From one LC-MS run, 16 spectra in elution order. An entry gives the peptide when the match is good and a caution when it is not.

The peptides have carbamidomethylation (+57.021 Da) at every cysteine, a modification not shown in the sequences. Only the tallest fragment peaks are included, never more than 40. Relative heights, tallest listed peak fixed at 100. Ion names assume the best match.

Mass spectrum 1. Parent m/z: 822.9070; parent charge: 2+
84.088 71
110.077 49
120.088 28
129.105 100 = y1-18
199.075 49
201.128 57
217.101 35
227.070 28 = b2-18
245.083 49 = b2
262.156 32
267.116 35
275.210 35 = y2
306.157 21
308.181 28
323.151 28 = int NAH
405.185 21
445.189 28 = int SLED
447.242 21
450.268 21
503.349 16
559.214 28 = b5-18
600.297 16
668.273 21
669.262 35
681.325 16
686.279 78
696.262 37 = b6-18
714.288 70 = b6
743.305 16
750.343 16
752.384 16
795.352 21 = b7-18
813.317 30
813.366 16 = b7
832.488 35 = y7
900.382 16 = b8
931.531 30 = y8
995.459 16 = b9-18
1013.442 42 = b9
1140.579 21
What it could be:
#1 EDFNAHVSLEDLKK, highly likely, 90%

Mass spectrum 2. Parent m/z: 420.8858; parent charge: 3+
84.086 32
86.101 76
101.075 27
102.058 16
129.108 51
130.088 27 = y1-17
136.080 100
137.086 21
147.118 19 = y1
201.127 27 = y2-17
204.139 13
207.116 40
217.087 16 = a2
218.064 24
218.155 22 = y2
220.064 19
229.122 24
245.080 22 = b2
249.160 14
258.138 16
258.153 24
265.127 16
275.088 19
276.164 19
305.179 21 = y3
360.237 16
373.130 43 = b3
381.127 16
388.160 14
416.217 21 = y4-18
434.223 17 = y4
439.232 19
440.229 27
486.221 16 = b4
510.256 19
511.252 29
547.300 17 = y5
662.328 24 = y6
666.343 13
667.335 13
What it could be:
#1 DEQIIDLESAK, almost certain, 99%

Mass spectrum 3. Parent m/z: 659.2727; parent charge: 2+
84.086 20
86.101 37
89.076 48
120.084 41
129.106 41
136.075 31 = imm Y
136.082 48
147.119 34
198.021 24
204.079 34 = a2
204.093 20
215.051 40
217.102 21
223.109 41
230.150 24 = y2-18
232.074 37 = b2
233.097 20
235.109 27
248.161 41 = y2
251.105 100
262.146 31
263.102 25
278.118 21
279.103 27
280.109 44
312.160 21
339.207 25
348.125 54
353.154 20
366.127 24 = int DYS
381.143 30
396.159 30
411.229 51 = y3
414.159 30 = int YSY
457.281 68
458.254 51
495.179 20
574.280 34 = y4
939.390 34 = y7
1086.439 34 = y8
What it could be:
#1 ACFDYSYYTK, almost certain, 99%

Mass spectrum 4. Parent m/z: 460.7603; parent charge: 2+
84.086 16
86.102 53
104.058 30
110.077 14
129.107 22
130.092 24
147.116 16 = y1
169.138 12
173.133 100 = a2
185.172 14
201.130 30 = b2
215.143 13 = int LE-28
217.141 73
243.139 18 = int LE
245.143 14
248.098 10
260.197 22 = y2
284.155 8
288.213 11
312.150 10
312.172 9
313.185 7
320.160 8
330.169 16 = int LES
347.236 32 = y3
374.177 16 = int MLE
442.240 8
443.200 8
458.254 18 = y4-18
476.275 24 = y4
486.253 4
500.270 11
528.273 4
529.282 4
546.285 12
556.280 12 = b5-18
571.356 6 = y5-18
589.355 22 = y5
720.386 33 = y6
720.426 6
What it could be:
#1 SLMLESLK, almost certain, 99%

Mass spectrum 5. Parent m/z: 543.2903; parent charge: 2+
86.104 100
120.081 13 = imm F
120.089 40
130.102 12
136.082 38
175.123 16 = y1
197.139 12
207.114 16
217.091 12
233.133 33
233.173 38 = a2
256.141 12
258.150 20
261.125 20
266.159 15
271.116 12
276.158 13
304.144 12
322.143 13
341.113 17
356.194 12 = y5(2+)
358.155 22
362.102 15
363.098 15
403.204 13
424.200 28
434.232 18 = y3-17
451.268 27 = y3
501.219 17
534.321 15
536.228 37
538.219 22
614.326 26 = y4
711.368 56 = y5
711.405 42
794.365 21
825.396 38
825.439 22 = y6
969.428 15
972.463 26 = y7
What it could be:
#1 IFNPYYIR, almost certain, 99%

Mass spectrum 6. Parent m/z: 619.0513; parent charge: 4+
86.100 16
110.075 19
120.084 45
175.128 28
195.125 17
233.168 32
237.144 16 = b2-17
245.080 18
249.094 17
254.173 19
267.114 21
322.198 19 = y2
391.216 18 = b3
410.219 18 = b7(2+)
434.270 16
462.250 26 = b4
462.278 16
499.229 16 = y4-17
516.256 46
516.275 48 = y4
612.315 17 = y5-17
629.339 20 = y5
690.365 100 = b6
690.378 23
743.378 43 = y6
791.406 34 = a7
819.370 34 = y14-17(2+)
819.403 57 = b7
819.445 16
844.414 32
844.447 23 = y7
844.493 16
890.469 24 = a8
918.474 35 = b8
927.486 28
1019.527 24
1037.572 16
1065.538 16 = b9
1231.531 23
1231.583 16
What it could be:
#1 RPHAIDEVFIGSCM[+15.9949]TNIGHFR, almost certain, 99%

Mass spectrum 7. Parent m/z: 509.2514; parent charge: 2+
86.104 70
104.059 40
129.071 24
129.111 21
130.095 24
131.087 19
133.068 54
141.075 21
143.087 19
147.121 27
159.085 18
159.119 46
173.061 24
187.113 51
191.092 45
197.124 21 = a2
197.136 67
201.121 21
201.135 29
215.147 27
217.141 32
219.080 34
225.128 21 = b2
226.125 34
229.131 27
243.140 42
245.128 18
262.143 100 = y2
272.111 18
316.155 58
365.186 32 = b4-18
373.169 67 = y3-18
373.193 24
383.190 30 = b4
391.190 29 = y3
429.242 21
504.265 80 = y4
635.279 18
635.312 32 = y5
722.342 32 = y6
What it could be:
#1 [-17.0265]-QIASMLEDK, almost certain, 99%

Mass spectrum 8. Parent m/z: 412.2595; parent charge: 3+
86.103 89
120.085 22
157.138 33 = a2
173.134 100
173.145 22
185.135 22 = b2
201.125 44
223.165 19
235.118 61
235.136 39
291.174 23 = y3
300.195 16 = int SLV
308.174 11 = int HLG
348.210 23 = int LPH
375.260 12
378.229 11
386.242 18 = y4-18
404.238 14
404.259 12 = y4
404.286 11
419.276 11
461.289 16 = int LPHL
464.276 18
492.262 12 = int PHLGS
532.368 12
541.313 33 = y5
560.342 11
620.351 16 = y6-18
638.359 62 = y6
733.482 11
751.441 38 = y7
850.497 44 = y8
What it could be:
#1 AISLVLPHLGSK, almost certain, 99%

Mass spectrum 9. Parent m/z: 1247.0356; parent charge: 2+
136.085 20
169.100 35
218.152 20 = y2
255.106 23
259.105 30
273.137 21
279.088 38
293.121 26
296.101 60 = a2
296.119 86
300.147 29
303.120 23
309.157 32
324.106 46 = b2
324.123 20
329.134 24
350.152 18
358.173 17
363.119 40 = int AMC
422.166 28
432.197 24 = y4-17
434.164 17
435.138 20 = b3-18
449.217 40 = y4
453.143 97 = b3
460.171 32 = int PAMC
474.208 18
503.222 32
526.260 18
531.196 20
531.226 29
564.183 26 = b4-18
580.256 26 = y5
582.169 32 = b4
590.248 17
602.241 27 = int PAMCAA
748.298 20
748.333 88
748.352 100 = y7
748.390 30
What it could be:
#1 CYEEVGSQAISYTTGVPAMCAAK, highly likely, 90%

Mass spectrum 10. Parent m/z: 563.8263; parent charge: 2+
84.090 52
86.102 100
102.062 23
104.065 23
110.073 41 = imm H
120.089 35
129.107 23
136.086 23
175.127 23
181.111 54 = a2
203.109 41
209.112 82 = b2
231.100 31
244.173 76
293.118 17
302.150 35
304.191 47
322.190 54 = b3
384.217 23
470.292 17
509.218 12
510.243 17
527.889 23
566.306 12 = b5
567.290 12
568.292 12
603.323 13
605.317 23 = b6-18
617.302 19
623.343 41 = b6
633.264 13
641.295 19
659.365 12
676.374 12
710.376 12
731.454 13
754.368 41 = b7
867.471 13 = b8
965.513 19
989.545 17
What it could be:
#1 HAILMGMLLK, almost certain, 99%

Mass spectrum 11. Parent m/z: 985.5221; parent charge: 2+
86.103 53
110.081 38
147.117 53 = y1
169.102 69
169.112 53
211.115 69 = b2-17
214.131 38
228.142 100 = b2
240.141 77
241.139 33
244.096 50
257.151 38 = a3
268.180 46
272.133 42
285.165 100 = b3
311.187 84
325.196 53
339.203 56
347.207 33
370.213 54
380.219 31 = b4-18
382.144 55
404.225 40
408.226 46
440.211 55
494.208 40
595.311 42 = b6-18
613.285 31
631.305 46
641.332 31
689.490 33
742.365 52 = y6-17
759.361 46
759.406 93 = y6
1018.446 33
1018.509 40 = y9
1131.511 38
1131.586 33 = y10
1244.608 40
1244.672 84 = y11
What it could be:
#1 NLGINTLLLSGDNRENVK, highly likely, 90%

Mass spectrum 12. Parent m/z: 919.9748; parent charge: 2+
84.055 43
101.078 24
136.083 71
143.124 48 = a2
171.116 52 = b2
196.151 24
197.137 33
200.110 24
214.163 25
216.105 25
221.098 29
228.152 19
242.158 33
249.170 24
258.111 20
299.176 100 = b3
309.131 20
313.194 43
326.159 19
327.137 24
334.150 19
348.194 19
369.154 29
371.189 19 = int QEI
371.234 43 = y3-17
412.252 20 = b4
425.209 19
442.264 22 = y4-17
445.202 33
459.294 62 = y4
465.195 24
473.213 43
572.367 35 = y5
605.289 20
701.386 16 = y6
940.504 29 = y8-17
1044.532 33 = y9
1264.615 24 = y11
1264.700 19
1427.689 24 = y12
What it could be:
#1 AVQLYGYSQQEIAQLK, highly likely, 90%

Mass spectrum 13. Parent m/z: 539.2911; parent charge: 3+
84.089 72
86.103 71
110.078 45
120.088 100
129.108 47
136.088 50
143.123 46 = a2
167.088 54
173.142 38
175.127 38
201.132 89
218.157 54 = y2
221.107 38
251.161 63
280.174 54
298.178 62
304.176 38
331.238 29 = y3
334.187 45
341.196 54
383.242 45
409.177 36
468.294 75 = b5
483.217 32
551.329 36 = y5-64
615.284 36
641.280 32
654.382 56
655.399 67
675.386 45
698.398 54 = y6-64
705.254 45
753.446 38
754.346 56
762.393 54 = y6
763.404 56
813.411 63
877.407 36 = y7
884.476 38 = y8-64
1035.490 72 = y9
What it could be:
#1 VAPSLLSADFM[+15.9949]HLAK, highly likely, 90%

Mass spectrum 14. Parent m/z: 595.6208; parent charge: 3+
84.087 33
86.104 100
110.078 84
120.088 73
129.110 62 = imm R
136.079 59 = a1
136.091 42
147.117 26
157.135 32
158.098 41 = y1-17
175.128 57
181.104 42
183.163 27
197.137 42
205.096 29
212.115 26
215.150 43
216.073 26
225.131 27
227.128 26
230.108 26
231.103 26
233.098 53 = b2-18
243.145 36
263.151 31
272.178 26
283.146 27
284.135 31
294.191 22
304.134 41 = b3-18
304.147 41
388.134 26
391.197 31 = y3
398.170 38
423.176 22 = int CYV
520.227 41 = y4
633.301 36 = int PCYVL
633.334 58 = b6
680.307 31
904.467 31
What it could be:
#1 YSAIPTPCYVLESER, about even, 60%

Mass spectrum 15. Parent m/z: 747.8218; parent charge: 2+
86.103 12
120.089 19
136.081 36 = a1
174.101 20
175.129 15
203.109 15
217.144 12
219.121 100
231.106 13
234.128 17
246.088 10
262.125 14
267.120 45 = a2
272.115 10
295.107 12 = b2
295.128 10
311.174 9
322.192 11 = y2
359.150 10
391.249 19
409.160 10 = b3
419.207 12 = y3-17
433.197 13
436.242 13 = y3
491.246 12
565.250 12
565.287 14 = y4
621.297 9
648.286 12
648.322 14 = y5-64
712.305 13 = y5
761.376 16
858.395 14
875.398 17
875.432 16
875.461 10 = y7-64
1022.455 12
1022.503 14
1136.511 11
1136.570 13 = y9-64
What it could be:
#1 YMNFNLM[+15.9949]ENFR, almost certain, 99%

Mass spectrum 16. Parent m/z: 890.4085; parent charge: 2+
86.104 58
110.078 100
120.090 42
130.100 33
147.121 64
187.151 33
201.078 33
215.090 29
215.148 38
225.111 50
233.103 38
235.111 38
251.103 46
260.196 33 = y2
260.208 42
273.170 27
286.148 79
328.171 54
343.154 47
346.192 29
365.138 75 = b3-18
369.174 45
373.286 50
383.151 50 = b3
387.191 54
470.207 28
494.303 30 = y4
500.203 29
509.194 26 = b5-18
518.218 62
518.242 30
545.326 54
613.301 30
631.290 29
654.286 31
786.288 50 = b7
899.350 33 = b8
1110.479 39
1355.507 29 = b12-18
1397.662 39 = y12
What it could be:
#1 NMHSGMQLNCLSFLK, highly likely, 90%

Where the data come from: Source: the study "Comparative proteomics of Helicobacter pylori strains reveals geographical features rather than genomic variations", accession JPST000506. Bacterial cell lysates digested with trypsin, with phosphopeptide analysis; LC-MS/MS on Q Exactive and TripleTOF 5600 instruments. The peptides come from proteins digested with trypsin.